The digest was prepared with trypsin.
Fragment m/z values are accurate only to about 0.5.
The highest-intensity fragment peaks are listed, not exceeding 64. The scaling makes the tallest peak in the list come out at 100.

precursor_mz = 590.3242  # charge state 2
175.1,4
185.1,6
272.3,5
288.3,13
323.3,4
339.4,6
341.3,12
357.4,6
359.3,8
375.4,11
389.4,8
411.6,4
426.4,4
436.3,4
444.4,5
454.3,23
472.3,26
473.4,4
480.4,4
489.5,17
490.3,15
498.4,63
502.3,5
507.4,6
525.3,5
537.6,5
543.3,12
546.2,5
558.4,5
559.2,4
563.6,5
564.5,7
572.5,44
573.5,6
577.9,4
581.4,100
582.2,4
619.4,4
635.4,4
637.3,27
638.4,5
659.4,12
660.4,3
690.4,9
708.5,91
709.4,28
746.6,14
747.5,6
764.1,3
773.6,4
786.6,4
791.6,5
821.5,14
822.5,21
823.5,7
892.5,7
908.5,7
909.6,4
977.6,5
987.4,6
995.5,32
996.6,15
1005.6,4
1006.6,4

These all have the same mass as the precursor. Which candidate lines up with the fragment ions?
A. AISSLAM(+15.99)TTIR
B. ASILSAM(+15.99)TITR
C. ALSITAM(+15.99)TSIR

A. Matches (b and y ions) = 21 for A, 13 for B and 11 for C.

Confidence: secure
Assigned peaks: 175.1 is y1+, 288.3 is y2+, 389.4 is y3+, 490.3 is y4+, 637.3 is y5+, 708.5 is y6+, 821.5 is y7+, 908.5 is y8+, 995.5 is y9+, 498.4 is y9++, 185.1 is b2+, 272.3 is b3+, 359.3 is b4+, 472.3 is b5+, 543.3 is b6+, 690.4 is b7+, 791.6 is b8+, 892.5 is b9+, 1005.6 is b10+, 619.4 is y5-H2O+, 489.5 is y9-H2O++, 341.3 is b4-H2O+, 454.3 is b5-H2O+, 525.3 is b6-H2O+, 581.4 is parent-H2O++, 473.4 is b5+ iso1, 638.4 is y5+ iso1, 709.4 is y6+ iso1, 909.6 is y8+ iso1, 996.6 is y9+ iso1